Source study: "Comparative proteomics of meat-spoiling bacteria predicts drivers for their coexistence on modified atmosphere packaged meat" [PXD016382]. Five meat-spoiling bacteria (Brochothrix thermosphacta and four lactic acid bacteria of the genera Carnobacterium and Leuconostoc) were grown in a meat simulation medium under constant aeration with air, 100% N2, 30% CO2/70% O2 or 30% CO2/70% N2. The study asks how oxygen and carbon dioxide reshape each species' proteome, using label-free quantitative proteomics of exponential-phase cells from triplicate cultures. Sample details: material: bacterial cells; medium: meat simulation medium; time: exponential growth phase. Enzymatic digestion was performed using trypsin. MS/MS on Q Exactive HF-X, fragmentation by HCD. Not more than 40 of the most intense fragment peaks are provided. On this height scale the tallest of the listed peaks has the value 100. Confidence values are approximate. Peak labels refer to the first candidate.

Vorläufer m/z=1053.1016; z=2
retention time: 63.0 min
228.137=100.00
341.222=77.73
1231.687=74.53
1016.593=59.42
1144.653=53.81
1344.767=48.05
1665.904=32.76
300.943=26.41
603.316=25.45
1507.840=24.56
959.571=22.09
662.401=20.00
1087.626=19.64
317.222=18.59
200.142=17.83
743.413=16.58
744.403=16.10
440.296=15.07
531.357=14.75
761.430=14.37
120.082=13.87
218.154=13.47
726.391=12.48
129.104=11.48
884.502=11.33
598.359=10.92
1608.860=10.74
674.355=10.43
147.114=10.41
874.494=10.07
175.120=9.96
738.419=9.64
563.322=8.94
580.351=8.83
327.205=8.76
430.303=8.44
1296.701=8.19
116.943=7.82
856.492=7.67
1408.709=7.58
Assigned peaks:
- 147.114: y1 +K
- 218.154: y2 +A
- 317.222: y3 +V
- 430.303: y4 +I
- 531.357: y5 +T
- 662.401: y6 +M
- 959.571: y9 +PTV
- 1016.593: y10 +G
- 1087.626: y11 +A
- 1144.653: y12 +G
- 1231.687: y13 +S
- 1344.767: y14 +L
- 1507.840: y15 +Y
- 1665.904: y17 +GT
- 228.137: b2 +LN
- 341.222: b3 +I
- 440.296: b4 +V
- 598.359: b6 +GT
- 761.430: b7 +Y
- 129.104: y1-H2O
- 580.351: b6-H2O
- 743.413: b7-H2O
- 744.403: b7-NH3
- 856.492: b8-H2O
- 200.142: a2
- 327.205: int NIV
Assignment: LNIVGTYLSGAGPTVMTIVAK
Conf.: 99%
Modifications: none | Calculated mass: 2104.1602 Da | Precursor error: +13.5 ppm | Intensity explained: 81% | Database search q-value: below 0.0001 | Neutral mass: 2104.189 Da